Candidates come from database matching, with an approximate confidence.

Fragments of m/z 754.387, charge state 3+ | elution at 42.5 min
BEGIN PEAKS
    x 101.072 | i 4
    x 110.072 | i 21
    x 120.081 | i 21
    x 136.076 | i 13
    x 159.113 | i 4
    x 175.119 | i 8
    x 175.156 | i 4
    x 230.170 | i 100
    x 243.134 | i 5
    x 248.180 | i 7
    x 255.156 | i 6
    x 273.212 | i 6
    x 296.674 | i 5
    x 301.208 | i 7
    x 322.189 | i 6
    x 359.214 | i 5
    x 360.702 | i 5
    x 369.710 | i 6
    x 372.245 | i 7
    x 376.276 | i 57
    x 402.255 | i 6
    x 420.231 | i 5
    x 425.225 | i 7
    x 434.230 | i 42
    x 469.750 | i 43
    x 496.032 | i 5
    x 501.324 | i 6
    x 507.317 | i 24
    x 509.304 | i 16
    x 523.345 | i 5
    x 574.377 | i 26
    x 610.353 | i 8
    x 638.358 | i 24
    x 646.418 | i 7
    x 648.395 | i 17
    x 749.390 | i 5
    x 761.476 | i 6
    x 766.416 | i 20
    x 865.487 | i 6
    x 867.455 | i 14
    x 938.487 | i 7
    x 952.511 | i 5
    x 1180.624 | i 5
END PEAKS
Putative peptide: (tmt)-AAHTQEALEESVQMMK(tmt) (99%)
Intensity explained: 75%
Organism: Danio rerio
Precursor neutral mass: 2260.139 Da
Residues whose order the peaks leave open: L8-E9
Assigned peaks: 230.170 (tag ion); 376.276 (y_1); 469.750 (b_7++); 434.230 (b_6++); 507.317 (y_2); 638.358 (y_3); 110.072 (immonium H); 766.416 (y_4); 509.304 (b_3); 867.455 (b_6); 610.353 (b_4); 301.208 (b_1); 938.487 (b_7); 425.225 (b_6-H2O++); 372.245 (b_2); 865.487 (y_5); 369.710 (b_5++); 273.212 (a_1); 255.156 (b_3++); 360.702 (b_5-H2O++); 296.674 (b_4-H2O++); 1180.624 (b_9); 952.511 (y_6); 243.134 (LE internal); 749.390 (y_4-NH3); 101.072 (immonium Q)

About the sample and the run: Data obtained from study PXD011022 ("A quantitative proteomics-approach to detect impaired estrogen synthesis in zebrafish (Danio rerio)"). Species: Danio rerio. The sample: material: testis; time: 21 days exposure. The proteins had been digested by trypsin. The instrument in this experiment was Q Exactive.